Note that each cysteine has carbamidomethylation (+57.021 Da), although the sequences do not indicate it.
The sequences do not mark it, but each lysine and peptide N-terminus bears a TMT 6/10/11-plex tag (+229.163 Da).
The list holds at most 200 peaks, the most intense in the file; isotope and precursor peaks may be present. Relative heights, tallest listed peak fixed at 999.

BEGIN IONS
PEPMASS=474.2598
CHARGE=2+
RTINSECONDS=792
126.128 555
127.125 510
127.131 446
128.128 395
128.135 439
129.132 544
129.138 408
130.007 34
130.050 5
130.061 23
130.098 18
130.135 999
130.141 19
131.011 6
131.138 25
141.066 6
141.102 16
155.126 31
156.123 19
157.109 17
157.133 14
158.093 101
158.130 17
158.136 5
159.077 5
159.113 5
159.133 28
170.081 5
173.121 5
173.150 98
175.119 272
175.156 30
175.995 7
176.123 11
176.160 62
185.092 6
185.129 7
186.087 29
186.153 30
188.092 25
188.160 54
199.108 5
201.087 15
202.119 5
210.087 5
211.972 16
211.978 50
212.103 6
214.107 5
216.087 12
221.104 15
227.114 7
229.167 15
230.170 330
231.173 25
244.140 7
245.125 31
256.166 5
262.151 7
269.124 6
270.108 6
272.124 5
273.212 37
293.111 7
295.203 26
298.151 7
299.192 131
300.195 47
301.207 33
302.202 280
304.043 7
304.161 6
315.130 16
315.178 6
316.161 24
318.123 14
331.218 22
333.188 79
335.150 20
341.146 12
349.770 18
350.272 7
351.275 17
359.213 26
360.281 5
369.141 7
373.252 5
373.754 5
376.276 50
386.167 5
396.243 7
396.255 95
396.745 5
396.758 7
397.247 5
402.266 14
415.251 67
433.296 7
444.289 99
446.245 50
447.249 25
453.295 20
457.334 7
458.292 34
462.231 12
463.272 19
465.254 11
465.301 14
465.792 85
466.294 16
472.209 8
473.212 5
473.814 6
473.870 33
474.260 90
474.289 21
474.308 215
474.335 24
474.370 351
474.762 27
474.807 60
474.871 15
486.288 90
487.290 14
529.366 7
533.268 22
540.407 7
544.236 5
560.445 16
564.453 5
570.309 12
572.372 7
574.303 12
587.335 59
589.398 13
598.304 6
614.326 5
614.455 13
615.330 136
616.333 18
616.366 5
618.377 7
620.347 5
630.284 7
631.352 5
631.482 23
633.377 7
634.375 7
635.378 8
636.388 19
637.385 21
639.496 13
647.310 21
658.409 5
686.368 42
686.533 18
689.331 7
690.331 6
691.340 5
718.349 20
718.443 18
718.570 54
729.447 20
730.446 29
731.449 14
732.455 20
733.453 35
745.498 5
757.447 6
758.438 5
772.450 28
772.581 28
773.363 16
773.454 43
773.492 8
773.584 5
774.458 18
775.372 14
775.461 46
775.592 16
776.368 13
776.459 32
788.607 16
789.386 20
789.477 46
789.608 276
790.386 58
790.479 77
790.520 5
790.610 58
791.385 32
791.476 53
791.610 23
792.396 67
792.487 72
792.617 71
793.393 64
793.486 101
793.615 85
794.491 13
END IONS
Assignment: ANAEASR
Reliability: confident
PTMs: only the fixed ones
Calculated monoisotopic mass: 946.5035 Da
Intensity explained: 56%
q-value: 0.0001
Protein's organism: Mus musculus
Observed mass: 946.505 Da
Residues whose order the peaks leave open: none
Peak annotations:
| m/z | ion |
|---|---|
| 126.128 | reporter ion |
| 127.125 | reporter ion |
| 127.131 | reporter ion |
| 128.128 | reporter ion |
| 128.135 | reporter ion |
| 129.132 | reporter ion |
| 129.138 | reporter ion |
| 130.135 | reporter ion |
| 130.141 | reporter ion |
| 131.138 | reporter ion |
| 157.109 | y1-H2O |
| 158.093 | y1-NH3 |
| 175.119 | y1 |
| 176.123 | y1 M+1 |
| 230.170 | whole tag |
| 231.173 | whole tag M+1 |
| 244.140 | y2-H2O |
| 245.125 | y2-NH3 |
| 262.151 | y2 |
| 272.124 | internal-AEA |
| 273.212 | a1 |
| 301.207 | b1 |
| 315.130 | internal-NAE |
| 315.178 | y3-H2O |
| 316.161 | y3-NH3 |
| 333.188 | y3 |
| 386.167 | internal-NAEA |
| 415.251 | b2 |
| 458.292 | a3 |
| 462.231 | y4 |
| 465.254 | parent-H2O++ |
| 474.260 | parent++ |
| 486.288 | b3 |
| 487.290 | b3 M+1 |
| 533.268 | y5 |
| 587.335 | a4 |
| 598.304 | b4-NH3 |
| 615.330 | b4 |
| 616.333 | b4 M+1 |
| 630.284 | y6-NH3 |
| 647.310 | y6 |
| 686.368 | b5 |

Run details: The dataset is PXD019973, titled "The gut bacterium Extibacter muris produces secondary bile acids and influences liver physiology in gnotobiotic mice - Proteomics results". Species sampled: Mus musculus. Sample details: material: liver. Digestion of the proteins employed trypsin. MS used: Q Exactive HF.